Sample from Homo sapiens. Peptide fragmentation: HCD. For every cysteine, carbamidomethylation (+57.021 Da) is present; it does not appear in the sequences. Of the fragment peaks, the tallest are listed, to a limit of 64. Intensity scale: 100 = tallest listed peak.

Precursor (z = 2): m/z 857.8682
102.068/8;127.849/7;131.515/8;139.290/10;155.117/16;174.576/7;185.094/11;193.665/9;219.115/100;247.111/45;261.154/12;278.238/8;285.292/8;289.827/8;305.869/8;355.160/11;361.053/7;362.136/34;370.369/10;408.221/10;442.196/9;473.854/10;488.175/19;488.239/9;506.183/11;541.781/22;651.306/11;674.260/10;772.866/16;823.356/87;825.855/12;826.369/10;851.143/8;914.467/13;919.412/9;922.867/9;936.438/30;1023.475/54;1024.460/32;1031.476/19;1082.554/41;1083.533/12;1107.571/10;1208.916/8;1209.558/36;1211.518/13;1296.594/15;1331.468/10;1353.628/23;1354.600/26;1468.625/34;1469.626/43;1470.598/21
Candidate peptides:
#1 M[Oxidation]VDGSWSIGDENFNK (secure)
Modified residues: oxidation on M1
Chemical formula: C73H107N19O27S
Theoretical neutral mass: 1713.7305 Da
Error: -5.0 ppm
Cleavages seen: 10 of 14
Protein's organism: Homo sapiens
Assignments: 219.115: a2+, 247.111: b2+, 261.154: y2+, 355.160: b4-CH4SO+, 362.136: b3+, 408.221: y3+, 488.175: b5-H2O+, 506.183: b5+, 651.306: y5+, 674.260: b6-H2O+, 823.356: y7+, 919.412: y8-NH3+, 936.438: y8+, 1023.475: y9+, 1209.558: y10+, 1296.594: y11+, 1468.625: y13+, 1469.626: y13+ isotope